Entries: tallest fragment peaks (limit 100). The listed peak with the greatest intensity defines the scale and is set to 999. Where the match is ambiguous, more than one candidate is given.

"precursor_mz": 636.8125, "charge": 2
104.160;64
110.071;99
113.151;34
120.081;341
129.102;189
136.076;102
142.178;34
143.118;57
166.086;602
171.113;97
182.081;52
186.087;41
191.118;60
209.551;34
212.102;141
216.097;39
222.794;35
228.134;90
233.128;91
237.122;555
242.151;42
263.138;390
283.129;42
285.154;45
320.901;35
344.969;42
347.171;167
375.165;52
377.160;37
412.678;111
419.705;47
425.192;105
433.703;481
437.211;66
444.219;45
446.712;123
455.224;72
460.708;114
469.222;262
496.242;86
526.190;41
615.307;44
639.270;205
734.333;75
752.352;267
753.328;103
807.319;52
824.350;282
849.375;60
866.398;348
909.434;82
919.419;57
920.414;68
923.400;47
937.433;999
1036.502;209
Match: IGHESDINAVAF (prob. 0.99)
Mods: none
Formula: C56H85N15O19
Bonds covered: 8 of 11
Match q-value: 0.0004
Protein match: Guanine nucleotide-binding protein G(I)/G(S)/G(T) subunit beta-2 (GNB2, P62879)
Protein positions: 223-234
Observed mass: 1271.610 Da
Peak annotations: Imm-H 110.071, Imm-F 120.081, a(2) 143.118, y(1) 166.086, b(2) 171.113, int(NA) 186.087, int(IN) 228.134, y(2) 237.122, int(AVA) 242.151, int(NAV) 285.154, b(8)-NH3++ 425.192, b(8)++ 433.703, b(4) 437.211, b(9)-NH3++ 460.708, b(9)++ 469.222, b(6) 639.270, b(7) 752.352, b(8)-NH3 849.375, b(8) 866.398, a(9) 909.434, b(9)-H2O 919.419, b(9)-NH3 920.414, b(9) 937.433, b(10) 1036.502

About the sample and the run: The sample material stems from Homo sapiens. Recorded for this sample: material: prefrontal cortex, sarkosyl-insoluble filament extract; clinical group: FTLD-TDP type C; extract: sarkosyl-insoluble, chymotrypsin digest; fraction: 5. The sample was digested using chymotrypsin. Run on Q Exactive Plus, fragmented with HCD.